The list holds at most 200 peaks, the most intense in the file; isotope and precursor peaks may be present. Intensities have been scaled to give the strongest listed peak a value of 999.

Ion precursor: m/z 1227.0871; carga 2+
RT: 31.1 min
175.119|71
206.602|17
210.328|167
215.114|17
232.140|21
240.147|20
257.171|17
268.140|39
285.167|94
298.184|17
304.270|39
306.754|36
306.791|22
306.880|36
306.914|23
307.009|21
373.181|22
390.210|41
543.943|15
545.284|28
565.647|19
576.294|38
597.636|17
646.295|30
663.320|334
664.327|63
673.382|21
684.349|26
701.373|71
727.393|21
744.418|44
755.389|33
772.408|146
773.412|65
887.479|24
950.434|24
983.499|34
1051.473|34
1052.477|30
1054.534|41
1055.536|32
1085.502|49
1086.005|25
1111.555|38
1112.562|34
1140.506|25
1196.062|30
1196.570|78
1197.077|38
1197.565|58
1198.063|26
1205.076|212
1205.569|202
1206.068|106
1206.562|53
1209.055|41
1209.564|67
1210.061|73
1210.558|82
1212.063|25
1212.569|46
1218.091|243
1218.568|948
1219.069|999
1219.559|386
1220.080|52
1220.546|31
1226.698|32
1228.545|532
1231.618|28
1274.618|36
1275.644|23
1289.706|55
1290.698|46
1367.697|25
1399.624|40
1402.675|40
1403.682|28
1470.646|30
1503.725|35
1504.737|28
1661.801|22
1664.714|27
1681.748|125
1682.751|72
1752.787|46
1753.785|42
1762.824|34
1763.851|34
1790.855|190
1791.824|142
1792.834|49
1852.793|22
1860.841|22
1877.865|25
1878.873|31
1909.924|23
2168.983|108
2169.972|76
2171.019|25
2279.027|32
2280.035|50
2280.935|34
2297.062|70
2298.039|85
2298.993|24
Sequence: RQPYGVAPNAGYQTSAESWGTGR, 99%
Mods: none
Formula: C106H157N33O35
Monoisotopic mass: 2452.1520 Da
Share of listed intensity explained: 59%
Protein: Ribosomal protein RPL4 (TGGT1_309120, A0A125YTR1)
Location: 49-71
Taxon: Toxoplasma gondii
Stretches of unproven order: P3-Y4, G5-V6, P8-N9, S15-A16, G20-T21
Assignments: 175.119: y1; 232.140: y2; 390.210: y4; 576.294: y5; 663.320: y6; 950.434: y9; 1051.473: y10; 1399.624: y13; 1470.646: y14; 1681.748: y16; 1752.787: y17; 2168.983: y21; 2297.062: y22; 285.167: b2; 545.284: b4; 701.373: b6; 772.408: b7; 983.499: b9; 1054.534: b10; 1111.555: b11; 1274.618: b12; 1402.675: b13; 1503.725: b14; 1661.801: b16; 1790.855: b17; 1877.865: b18; 2279.027: b22; 215.114: y2-NH3; 373.181: y4-NH3; 646.295: y6-NH3; 1664.714: y16-NH3; 2280.035: y22-NH3; 1140.506: y22-NH3(2+); 268.140: b2-NH3; 684.349: b6-NH3; 755.389: b7-NH3; 1860.841: b18-NH3; 257.171: a2; 744.418: a7; 1218.091: p-H2O(2+); 1218.568: p-NH3(2+); 664.327: y6+i; 773.412: b7+i; 1052.477: y10+i; 1055.536: b10+i; 1112.562: b11+i; 1219.069: p-NH3(2+)+i; 1403.682: b13+i; 1504.737: b14+i; 1682.751: y16+i; 1753.785: y17+i; 1878.873: b18+i; 2169.972: y21+i

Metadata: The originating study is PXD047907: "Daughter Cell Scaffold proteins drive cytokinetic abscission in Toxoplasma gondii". Organism of origin: Toxoplasma gondii GT1. The sample: material: tachyzoites. Enzyme: trypsin. The peptides were measured on Q Exactive.